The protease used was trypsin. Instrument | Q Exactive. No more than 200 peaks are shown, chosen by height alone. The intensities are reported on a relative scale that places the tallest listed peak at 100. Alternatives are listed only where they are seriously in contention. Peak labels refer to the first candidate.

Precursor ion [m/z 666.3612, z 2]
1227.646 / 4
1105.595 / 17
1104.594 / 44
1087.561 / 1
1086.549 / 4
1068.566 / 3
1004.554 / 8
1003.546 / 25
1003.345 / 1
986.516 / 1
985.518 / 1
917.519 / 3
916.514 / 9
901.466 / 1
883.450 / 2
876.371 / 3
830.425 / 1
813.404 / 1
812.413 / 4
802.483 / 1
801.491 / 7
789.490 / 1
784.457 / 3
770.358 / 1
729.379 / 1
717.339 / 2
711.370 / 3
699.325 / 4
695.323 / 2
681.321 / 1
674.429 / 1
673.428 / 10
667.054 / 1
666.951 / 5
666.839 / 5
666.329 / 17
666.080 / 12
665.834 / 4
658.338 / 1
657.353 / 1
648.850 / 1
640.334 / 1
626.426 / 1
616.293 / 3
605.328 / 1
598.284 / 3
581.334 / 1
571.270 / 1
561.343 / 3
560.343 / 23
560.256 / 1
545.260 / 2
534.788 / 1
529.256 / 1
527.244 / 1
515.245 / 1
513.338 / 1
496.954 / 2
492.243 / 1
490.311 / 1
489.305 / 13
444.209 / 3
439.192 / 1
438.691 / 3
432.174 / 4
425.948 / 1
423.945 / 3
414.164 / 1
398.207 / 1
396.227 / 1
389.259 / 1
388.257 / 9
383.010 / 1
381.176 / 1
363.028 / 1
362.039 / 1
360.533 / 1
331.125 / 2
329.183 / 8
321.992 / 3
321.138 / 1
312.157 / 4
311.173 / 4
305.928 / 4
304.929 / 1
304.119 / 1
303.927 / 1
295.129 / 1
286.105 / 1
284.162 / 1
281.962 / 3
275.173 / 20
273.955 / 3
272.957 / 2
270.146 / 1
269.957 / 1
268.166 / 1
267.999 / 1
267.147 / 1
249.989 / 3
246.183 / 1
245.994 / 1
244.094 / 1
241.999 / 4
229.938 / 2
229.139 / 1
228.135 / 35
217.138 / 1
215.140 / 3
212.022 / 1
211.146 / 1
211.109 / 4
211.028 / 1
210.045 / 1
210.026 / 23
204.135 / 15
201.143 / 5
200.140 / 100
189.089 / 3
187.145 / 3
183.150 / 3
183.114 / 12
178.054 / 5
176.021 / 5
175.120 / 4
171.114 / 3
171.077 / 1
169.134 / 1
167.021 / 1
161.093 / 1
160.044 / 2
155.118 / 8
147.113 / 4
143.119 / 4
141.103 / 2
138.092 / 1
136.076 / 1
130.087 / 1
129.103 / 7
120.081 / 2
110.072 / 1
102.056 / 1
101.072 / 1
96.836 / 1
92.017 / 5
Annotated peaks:
| m/z | ion |
|---|---|
| 147.11 | y1 |
| 204.14 | y2 |
| 275.17 | y3 |
| 388.26 | y4 |
| 489.31 | y5 |
| 560.34 | y6 |
| 673.43 | y7 |
| 801.49 | y8 |
| 916.51 | y9 |
| 1003.55 | y10 |
| 1104.59 | y11 |
| 228.14 | b2 |
| 329.18 | b3 |
| 129.10 | y1-H2O |
| 130.09 | y1-NH3 |
| 784.46 | y8-NH3 |
| 211.11 | b2-NH3 |
| 311.17 | b3-H2O |
| 312.16 | b3-NH3 |
| 398.21 | b4-H2O |
| 200.14 | a2 |
| 657.35 | prec-H2O 2+ |
| 161.09 | internal-TS-CO |
| 171.08 | internal-TS-H2O |
| 187.15 | internal-LT-CO |
| 189.09 | internal-TS |
| 215.14 | internal-LT |
| 244.09 | internal-DQ |
| 331.13 | internal-SDQ |
| 432.17 | internal-TSDQ |
| 444.21 | internal-SDQI |
| 101.07 | immonium Q |
| 201.14 | a2 isotope |
| 229.14 | b2 isotope |
| 389.26 | y4 isotope |
| 490.31 | y5 isotope |
| 561.34 | y6 isotope |
| 674.43 | y7 isotope |
| 917.52 | y9 isotope |
| 1004.55 | y10 isotope |
| 1105.60 | y11 isotope |
Suggested sequence: NLTSDQIATIAGK (prob. 0.99)
Modifications: none | Chemical formula: C56H98N16O21 | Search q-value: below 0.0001 | Precursor neutral mass: 1330.708 Da